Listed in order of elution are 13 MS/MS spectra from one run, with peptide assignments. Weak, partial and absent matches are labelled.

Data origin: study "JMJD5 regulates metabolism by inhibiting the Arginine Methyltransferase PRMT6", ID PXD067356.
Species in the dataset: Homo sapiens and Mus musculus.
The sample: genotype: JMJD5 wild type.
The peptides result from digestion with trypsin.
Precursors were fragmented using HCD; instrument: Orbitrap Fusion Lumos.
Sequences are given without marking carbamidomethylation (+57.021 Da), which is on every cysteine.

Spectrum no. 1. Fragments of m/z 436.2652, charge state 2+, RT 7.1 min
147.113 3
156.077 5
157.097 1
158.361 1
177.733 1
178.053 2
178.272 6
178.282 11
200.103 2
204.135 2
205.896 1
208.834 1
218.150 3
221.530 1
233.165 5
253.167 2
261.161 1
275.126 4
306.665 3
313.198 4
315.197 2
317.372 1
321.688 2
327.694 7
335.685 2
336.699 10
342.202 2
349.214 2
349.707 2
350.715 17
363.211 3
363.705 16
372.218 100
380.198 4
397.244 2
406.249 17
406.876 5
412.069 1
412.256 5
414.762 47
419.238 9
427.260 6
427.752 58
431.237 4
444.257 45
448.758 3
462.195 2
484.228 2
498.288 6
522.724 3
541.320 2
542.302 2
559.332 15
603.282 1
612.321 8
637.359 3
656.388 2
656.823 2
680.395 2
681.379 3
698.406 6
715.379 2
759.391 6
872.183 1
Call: [+43.0058]-LRGQRAK
Confidence in the match: 70%
Runners-up: another sequence or form (30%)
Fragment annotation:
- precursor-NH3++, 427.752
- y5, 559.332
- b5++, 327.694
- int. RGQR, 498.288
- y6-NH3, 698.406
- precursor-H2O++, 427.260
- b2, 313.198
- y2, 218.150
- y1, 147.113
- b6++, 363.211
- b5-NH3, 637.359
- y5-NH3, 542.302
- y6-NH3++, 349.707
- b1, 157.097

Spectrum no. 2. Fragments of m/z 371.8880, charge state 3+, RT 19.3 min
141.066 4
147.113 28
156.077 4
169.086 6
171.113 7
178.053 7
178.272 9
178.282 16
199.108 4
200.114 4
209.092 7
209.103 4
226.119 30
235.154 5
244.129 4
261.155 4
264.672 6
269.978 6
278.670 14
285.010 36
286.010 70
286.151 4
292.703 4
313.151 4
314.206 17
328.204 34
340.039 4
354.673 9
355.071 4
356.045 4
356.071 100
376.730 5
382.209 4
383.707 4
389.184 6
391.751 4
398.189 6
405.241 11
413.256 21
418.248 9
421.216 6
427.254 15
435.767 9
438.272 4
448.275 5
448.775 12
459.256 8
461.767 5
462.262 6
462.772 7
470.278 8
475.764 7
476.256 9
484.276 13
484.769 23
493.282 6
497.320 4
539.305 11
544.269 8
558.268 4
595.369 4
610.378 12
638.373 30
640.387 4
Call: [+43.0058]-RLRSVPTNK
Confidence in the match: 85%
Runners-up: another sequence or form (15%)
Fragment annotation:
- b5++, 328.204
- b5-NH3, 638.373
- y1, 147.113
- b7++, 427.254
- b4++, 278.670
- b8++, 484.276
- b4-NH3, 539.305
- b7-H2O++, 418.248
- y4, 459.256
- b8-NH3++, 475.764
- b6++, 376.730
- b3++, 235.154
- int. PTN, 313.151
- y2-NH3, 244.129
- y2, 261.155
- b1, 200.114

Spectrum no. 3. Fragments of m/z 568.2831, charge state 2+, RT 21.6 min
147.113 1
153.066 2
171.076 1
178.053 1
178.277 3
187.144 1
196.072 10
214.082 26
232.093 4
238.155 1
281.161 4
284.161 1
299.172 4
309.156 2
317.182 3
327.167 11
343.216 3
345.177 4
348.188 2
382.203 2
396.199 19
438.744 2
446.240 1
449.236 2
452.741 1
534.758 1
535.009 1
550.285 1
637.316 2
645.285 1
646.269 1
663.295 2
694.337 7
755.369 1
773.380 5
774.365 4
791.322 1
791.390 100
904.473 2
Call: [+43.0058]-STLPGSTTSNK
Confidence in the match: 85%
Runners-up: another sequence or form (15%)
Fragment annotation:
- y8, 791.390
- b2-H2O, 214.082
- y8++, 396.199
- b3-H2O, 327.167
- y7, 694.337
- y8-H2O, 773.380
- b2, 232.093
- b3, 345.177
- y8-NH3, 774.365
- a3, 317.182
- y9, 904.473
- y4, 449.236
- y6, 637.316
- y3, 348.188
- y9++, 452.741
- y5, 550.285
- y1, 147.113

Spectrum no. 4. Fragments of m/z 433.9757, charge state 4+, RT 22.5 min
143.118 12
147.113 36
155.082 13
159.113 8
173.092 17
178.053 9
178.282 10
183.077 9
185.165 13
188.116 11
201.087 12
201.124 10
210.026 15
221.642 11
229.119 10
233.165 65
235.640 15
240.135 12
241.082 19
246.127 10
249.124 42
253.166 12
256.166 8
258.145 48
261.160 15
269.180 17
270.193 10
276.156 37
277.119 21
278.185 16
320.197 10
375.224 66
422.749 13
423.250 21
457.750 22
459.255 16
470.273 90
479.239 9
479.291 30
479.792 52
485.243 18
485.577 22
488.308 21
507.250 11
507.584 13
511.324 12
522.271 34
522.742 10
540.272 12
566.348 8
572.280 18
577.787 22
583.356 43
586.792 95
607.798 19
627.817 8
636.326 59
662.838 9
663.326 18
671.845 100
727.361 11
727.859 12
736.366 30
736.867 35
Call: LFEAVEEGRSSRHSK selected as M+1
Confidence in the match: 99%
Fragment annotation:
- y12++, 671.845
- y10++, 586.792
- a2, 233.165
- y11++, 636.326
- y1, 147.113
- y13++ isotope, 736.867
- y9++, 522.271
- y13++, 736.366
- y10-H2O++, 577.787
- y8++, 457.750
- y12-NH3++, 663.326
- b2, 261.160
- y13-NH3++, 727.859
- y14+++, 540.272
- y13-H2O++, 727.361
- y12-H2O++, 662.838
- y11-NH3++, 627.817

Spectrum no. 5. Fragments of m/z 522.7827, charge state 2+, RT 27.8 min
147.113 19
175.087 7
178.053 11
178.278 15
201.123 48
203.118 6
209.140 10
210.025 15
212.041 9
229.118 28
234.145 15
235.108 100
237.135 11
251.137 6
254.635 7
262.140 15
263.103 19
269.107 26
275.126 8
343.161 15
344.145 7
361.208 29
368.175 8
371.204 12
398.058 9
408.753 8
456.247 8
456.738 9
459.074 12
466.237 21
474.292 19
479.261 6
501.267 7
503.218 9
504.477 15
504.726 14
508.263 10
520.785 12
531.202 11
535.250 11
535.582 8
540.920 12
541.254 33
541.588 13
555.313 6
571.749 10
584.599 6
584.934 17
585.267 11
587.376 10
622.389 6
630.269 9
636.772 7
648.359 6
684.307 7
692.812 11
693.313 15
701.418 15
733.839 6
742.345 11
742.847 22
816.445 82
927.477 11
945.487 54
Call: VEN[+0.9840]NLIVDK
Confidence in the match: 98%
Fragment annotation:
- y7, 816.445
- y8, 945.487
- a2, 201.123
- y3, 361.208
- b2, 229.118
- y1, 147.113
- y4, 474.292
- y2, 262.140
- y6, 701.418
- int. N[+0.9840]NL, 343.161
- y8-H2O, 927.477
- y5, 587.376
- int. N[+0.9840]NLI, 456.247
- b3, 344.145

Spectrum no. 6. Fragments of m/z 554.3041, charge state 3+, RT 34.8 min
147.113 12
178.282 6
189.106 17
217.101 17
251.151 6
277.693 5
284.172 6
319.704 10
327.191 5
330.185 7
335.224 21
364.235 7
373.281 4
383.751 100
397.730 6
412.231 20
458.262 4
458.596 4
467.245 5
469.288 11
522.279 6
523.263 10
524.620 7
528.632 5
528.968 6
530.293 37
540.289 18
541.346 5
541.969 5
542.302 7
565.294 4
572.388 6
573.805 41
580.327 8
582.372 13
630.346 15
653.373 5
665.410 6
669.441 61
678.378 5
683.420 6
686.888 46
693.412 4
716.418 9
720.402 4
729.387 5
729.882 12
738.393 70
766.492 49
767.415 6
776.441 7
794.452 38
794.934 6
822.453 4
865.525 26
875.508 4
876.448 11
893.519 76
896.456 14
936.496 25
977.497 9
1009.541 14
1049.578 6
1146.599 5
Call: LRQALTTCDDILIK selected as M+1
Confidence in the match: 75%
Runners-up: another sequence or form (25%)
Fragment annotation:
- b5, 582.372
- y1, 147.113
- b4, 469.288
- y7, 876.448
- y6, 716.418
- y8, 977.497
- b6, 683.420
- b6-H2O, 665.410
- y3, 373.281

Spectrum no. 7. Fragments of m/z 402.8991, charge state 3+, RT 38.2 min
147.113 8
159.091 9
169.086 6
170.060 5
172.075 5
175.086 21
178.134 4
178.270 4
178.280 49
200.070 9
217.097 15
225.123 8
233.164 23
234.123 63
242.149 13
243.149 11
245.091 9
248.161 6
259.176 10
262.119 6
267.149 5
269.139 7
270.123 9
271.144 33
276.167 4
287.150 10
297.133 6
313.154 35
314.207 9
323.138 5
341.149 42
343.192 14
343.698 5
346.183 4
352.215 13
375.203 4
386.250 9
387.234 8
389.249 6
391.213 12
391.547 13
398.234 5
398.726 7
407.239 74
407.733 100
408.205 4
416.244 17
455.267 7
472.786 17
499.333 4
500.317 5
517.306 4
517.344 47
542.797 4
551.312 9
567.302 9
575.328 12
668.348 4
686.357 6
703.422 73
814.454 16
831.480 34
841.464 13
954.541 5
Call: NFIQWIRTK selected as M+1
Confidence in the match: 99%
Fragment annotation:
- y6-NH3++, 407.733
- y6-H2O++, 407.239
- y5, 703.422
- a2, 234.123
- y4, 517.344
- y6, 831.480
- y6++, 416.244
- y7++, 472.786
- y6-NH3, 814.454
- y5++, 352.215
- int. IQ, 242.149
- y4++, 259.176
- imm. W, 159.091
- b2-NH3, 245.091
- y3-H2O, 386.250
- y3-NH3, 387.234
- y1, 147.113
- y2, 248.161
- b2, 262.119
- y5-NH3++, 343.698
- y4-NH3, 500.317
- b3, 375.203
- y4-H2O, 499.333

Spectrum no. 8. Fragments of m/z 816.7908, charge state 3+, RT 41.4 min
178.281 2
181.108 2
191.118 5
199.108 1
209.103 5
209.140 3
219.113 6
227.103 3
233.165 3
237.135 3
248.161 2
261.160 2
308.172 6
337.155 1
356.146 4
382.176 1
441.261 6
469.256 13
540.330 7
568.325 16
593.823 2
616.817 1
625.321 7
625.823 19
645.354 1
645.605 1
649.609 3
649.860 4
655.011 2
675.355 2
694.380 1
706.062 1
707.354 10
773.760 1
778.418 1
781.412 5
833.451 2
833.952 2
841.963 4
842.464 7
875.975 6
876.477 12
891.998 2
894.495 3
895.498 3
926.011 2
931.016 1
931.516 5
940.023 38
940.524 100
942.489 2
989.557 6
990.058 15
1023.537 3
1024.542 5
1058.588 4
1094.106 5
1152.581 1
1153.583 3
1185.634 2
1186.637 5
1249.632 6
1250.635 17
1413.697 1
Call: FIAHVPVPSQQEIEEALVRRK selected as M+2
Confidence in the match: 45%
Runners-up: FIAHVPVPSQQ[+0.9840]EIEEALVRRK selected as M+1 (5%); FIAHVPVPSQ[+0.9840]QEIEEALVRRK selected as M+1 (5%); another sequence or form (45%)
Fragment annotation (top candidate):
- y16++ isotope, 940.524
- y16++, 940.023
- b5, 568.325
- y17++ isotope, 990.058
- b4, 469.256
- a5, 540.330
- y14++ isotope, 842.464
- y17++, 989.557
- a4, 441.261
- int. AHV, 308.172
- b11-H2O, 1186.637
- y16-NH3++, 931.516
- y14++, 841.963
- b10-H2O, 1058.588
- a2, 233.165
- y14-NH3++ isotope, 833.952
- b11-H2O++, 593.823
- y14-NH3++, 833.451
- b2, 261.160
- y16-H2O++, 931.016

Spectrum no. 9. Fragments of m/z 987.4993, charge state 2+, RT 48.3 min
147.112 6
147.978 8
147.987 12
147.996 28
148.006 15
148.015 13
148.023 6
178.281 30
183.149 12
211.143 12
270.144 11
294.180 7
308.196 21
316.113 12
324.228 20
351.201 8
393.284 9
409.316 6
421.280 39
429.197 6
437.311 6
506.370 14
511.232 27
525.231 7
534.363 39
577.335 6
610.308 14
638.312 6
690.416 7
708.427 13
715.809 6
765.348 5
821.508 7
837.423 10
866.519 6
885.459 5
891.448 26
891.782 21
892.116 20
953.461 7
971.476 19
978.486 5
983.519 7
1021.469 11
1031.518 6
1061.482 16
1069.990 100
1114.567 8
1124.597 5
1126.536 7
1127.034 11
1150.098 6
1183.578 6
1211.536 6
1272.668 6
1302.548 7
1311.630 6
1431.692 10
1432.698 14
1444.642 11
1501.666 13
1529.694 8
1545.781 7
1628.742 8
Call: EDALICFEEHIRALEK selected as M+1
Confidence in the match: 55%
Runners-up: another sequence or form (45%)
Fragment annotation:
- y11 isotope, 1432.698
- b3, 316.113
- y11, 1431.692
- y1, 147.112
- b4, 429.197
- y7, 866.519
- y9, 1124.597

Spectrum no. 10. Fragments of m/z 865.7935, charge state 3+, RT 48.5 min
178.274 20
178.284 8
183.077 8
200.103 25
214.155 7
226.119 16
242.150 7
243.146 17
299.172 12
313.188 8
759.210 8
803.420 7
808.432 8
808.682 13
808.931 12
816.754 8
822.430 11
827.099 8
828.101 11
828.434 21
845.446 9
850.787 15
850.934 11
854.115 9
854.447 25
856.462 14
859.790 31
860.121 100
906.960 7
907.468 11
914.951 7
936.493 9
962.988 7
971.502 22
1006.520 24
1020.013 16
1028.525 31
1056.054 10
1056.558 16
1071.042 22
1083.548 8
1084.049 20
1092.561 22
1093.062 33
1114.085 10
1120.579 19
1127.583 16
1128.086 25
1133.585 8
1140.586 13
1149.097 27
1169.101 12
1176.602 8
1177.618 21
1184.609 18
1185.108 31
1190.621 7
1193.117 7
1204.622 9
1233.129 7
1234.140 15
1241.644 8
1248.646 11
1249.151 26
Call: no peptide assigned

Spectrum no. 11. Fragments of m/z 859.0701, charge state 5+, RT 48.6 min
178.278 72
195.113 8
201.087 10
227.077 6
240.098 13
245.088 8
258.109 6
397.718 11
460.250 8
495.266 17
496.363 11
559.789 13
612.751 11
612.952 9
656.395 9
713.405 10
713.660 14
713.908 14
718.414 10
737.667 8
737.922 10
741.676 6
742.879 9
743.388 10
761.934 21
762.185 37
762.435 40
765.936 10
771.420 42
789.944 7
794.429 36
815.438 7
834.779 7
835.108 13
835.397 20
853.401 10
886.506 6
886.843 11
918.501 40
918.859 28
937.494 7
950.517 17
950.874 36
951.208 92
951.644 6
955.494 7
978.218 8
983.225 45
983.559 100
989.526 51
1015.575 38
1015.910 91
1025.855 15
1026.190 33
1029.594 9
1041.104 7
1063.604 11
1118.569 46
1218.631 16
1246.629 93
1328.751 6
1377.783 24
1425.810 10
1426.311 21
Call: RLLLCDFAEQPPPPPLWIRPPGVAHAGQLLGVPEQHRK selected as M+1
Confidence in the match: 85%
Runners-up: another sequence or form (15%)
Fragment annotation:
- y27+++ isotope, 983.559
- b10, 1246.629
- y26+++ isotope, 951.208
- y28+++ isotope, 1015.910
- b8, 989.526
- b9, 1118.569
- y27+++, 983.225
- b6, 771.420
- y28+++, 1015.575
- y6, 794.429
- y26+++, 950.874
- y26++ isotope, 1426.311
- y8, 950.517
- b8++, 495.266
- a10, 1218.631
- b9++, 559.789
- y6++, 397.718
- b4, 496.363
- y9, 1063.604
- y26++, 1425.810
- b5, 656.395
- y24++, 1328.751

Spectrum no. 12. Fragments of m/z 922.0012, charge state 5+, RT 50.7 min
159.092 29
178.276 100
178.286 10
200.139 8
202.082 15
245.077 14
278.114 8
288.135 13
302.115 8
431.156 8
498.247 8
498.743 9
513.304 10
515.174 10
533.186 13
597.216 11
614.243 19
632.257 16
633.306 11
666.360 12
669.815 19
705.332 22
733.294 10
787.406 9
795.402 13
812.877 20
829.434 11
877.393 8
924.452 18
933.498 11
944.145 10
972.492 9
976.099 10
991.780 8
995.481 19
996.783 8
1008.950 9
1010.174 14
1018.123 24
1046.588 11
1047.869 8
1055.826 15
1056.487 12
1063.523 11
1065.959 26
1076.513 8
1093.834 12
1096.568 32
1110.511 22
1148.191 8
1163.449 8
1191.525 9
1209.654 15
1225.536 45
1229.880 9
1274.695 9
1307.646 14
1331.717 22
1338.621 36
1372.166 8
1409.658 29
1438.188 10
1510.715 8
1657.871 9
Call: NSDDTVTWDEYNIQM[+15.9949]YDRVIDFDENTALDDAEEESFRK selected as M+1
Confidence in the match: 85%
Runners-up: NSDDTVTWDEYN[+0.9840]IQM[+15.9949]YDRVIDFDENTALDDAEEESFRK (10%)
Fragment annotation (top candidate):
- y10, 1225.536
- y11, 1338.621
- y12, 1409.658
- imm. W, 159.092
- y18++, 1065.959
- y25+++, 1018.123
- y12++, 705.332
- y9, 1110.511
- y14++, 812.877
- y8, 995.481
- b6-H2O, 614.243
- y11++, 669.815
- y7, 924.452
- b6, 632.257
- y26+++, 1055.826
- b2, 202.082
- int. DE, 245.077
- b5, 533.186
- y6, 795.402
- int. TW, 288.135
- y27+++, 1093.834
- y5, 666.360
- b5-H2O, 515.174
- b7, 733.294
- b10, 1163.449
- int. WDE, 431.156
- y28+++, 1148.191
- int. WD, 302.115
- y15++, 877.393
- int. YN, 278.114
- y13, 1510.715
- y8++, 498.247

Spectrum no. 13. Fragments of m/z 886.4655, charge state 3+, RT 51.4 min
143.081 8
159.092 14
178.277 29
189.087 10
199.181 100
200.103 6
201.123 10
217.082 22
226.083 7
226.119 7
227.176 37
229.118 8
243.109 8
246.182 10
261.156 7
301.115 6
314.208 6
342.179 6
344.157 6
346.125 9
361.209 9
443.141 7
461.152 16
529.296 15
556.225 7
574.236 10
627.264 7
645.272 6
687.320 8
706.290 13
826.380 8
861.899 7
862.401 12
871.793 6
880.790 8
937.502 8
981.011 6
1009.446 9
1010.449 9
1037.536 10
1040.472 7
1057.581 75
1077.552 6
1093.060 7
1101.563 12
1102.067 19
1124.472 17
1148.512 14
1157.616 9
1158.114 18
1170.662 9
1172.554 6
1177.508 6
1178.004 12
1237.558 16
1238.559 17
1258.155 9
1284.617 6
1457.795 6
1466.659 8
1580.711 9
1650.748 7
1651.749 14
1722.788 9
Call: QNTPLETPVGYTWIPMLQN[+0.9840]GRLK
Confidence in the match: 75%
Runners-up: QNTPLETPVGYTWIPMLQ[+0.9840]NGRLK (10%); another sequence or form (15%)
Fragment annotation (top candidate):
- y9, 1057.581
- y20++ isotope, 1158.114
- y9++, 529.296
- imm. W, 159.092
- b10, 1037.536
- y10, 1170.662
- y20++, 1157.616
- y16++, 937.502
- b2, 243.109
- precursor-NH3+++, 880.790
- b2-NH3, 226.083
- y12, 1457.795
- b3, 344.157
- b12-NH3, 1284.617
- int. QN[+0.9840]G, 301.115